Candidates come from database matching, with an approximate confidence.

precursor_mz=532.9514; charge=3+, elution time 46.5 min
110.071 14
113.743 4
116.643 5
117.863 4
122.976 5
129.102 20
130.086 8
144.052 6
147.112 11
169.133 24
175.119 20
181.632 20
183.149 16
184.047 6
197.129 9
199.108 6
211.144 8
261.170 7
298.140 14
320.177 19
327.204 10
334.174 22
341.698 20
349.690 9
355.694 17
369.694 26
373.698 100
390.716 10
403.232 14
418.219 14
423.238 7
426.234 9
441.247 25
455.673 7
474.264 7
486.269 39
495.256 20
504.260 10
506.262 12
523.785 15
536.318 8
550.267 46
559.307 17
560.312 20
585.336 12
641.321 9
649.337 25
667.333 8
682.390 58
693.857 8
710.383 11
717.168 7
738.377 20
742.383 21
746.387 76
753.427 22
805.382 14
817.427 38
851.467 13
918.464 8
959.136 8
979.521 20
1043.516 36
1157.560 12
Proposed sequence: LPTKNPEAPVM(+15.99)LDR, probability 99%
Modifications: oxidation on M11; Molecular formula: C69H117N19O22S; Error: -1.1 ppm; Matched intensity: 66%; Bonds covered: 10 of 13
Annotation:
110.071 14 none
113.743 4 none
116.643 5 none
117.863 4 none
122.976 5 none
129.102 20 none
130.086 8 none
144.052 6 none
147.112 11 none
169.133 24 int. PV-CO
175.119 20 y_1
181.632 20 none
183.149 16 a_2
184.047 6 none
197.129 9 int. PV
199.108 6 int. PT
211.144 8 b_2
261.170 7 none
298.140 14 int. PEA
320.177 19 none
327.204 10 int. PTK
334.174 22 none
341.698 20 y_6-CH4SO^2
349.690 9 none
355.694 17 none
369.694 26 none
373.698 100 y_6^2
390.716 10 b_7^2
403.232 14 y_3
418.219 14 none
423.238 7 none
426.234 9 b_8^2
441.247 25 int. PTKN
455.673 7 none
474.264 7 none
486.269 39 y_4-CH4SO
495.256 20 y_13^3
504.260 10 none
506.262 12 none
523.785 15 none
536.318 8 b_5-H2O
550.267 46 y_4
559.307 17 none
560.312 20 none
585.336 12 y_5-CH4SO
641.321 9 none
649.337 25 y_5
667.333 8 none
682.390 58 y_6-CH4SO
693.857 8 y_12^2
710.383 11 y_13-CH4SO^2
717.168 7 none
738.377 20 none
742.383 21 y_13^2
746.387 76 y_6
753.427 22 y_7-CH4SO
805.382 14 none
817.427 38 y_7
851.467 13 b_8
918.464 8 none
959.136 8 none
979.521 20 y_9-CH4SO
1043.516 36 y_9
1157.560 12 y_10

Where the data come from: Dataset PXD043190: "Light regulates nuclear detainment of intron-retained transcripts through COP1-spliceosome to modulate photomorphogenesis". Biological source: Arabidopsis thaliana. The sample: genotype: DCS1 overexpression (YFP tag); treatment: immunoprecipitation bait DCS1 (YFP tag). Digested with trypsin. Instrument: Orbitrap Fusion; fragmentation: HCD.